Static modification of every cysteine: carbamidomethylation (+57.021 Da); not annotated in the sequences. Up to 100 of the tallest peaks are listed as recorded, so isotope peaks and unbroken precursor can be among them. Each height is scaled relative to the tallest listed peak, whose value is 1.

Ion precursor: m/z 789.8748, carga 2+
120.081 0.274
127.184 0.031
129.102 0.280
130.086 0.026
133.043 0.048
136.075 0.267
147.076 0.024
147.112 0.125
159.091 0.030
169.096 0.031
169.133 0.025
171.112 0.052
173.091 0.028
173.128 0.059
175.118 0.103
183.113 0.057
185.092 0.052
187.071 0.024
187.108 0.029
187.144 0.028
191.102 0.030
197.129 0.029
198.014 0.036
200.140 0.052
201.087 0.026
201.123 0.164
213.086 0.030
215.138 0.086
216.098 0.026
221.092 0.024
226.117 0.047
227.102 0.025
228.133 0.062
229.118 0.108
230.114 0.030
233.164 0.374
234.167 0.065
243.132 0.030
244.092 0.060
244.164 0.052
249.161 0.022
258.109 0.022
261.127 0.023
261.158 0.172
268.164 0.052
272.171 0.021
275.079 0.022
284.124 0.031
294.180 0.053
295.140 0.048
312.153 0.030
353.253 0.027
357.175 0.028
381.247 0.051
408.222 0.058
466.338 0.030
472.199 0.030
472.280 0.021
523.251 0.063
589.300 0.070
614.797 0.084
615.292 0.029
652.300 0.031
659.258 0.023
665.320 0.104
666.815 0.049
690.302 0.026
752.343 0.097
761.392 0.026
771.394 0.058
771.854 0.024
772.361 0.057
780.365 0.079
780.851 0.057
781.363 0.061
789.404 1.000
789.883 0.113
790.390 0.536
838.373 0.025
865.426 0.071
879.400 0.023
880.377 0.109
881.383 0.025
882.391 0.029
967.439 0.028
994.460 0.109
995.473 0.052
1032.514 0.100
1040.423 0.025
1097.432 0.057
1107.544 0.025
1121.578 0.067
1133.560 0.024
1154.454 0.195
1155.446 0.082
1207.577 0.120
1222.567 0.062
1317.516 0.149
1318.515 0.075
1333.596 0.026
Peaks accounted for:
- y1 +K, 147.112
- y5, 665.320
- y6 +S, 752.343
- y7 +L, 865.426
- y8 +E, 994.460
- y9 +I, 1107.544
- y10 +D, 1222.567
- b2 +VE, 229.118
- b3 +Q, 357.175
- b4 +D, 472.199
- y1-H2O, 129.102
- y1-NH3, 130.086
- y11-NH3, 1333.596
- y11-H2O(2+), 666.815
- a2, 201.123
- imm Y, 136.075
Peptide matches: {"VEQDIELSPEEYK": 0.90}
Chemical formula: C69H107N15O27; Calculated mass: 1577.7461 Da; Explained intensity: 20%; Backbone bonds with an ion: 8 of 12; Observed mass: 1577.735 Da; Residues whose order the peaks leave open: V1-E2, P9-Y12

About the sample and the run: Proteolytic enzyme: trypsin. For these spectra the fragmentation method was HCD.